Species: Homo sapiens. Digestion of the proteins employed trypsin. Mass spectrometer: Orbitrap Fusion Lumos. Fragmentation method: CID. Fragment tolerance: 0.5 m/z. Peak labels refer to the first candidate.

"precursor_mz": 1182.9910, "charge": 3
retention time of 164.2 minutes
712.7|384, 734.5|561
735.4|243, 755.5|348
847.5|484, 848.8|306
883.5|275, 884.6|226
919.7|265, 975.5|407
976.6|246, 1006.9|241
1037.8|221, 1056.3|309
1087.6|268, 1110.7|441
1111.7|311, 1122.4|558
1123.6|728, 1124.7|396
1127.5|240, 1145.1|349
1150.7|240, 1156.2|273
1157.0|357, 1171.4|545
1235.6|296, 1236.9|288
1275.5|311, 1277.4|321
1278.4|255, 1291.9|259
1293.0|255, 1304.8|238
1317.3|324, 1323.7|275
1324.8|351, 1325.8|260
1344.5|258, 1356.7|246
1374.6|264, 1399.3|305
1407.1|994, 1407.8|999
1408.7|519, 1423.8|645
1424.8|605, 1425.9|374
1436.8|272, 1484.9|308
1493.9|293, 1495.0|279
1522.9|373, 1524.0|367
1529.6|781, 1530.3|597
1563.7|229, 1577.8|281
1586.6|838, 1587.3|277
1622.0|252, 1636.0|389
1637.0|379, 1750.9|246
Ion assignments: 734.5 [y4] | 847.5 [y5 +I] | 975.5 [y6 +Q] | 1235.6 [y8 +IF] | 1436.8 [y10 +NS] | 1493.9 [y11 +G] | 1622.0 [y12 +Q] | 755.5 [b5] | 883.5 [b6 +Q] | 1110.7 [b9 +AGV] | 1324.8 [b11 +DV] | 1423.8 [b12 +V] | 1522.9 [b13 +V] | 1636.0 [b14 +L] | 1750.9 [b15 +D] | 919.7 [b16 2+ +S] | 1156.2 [b21 2+] | 1407.1 [b25 2+] | 1529.6 [b27 2+ +NM] | 1304.8 [y9-H2O] | 1277.4 [b23-H2O 2+] | 735.4 [y4 13C] | 976.6 [y6 13C] | 1325.8 [b11 13C] | 1424.8 [b12 13C] | 1495.0 [y11 13C] | 1524.0 [b13 13C] | 1637.0 [b14 13C]
Match: [TMT6plex]-LDLLAQAGVDVVVLDSSQGNSIFQINMIK[TMT6plex] at M+1 (prob. 85%)
Modifications: a TMT 6/10/11-plex tag on the N-terminus and a TMT 6/10/11-plex tag on K29
Elemental formula: C152[13C]8H267N37[15N]2O48S
Explained intensity: 45%
Bonds covered: 17 of 28
Source protein: Inosine-5'-monophosphate dehydrogenase 2 (IMPDH2, P12268)
Position in protein: 260-288
Residues the ladder does not order: L1-A5, A7-V9, D10-V11, N20-S21, I22-F23, N26-M27, I28-K29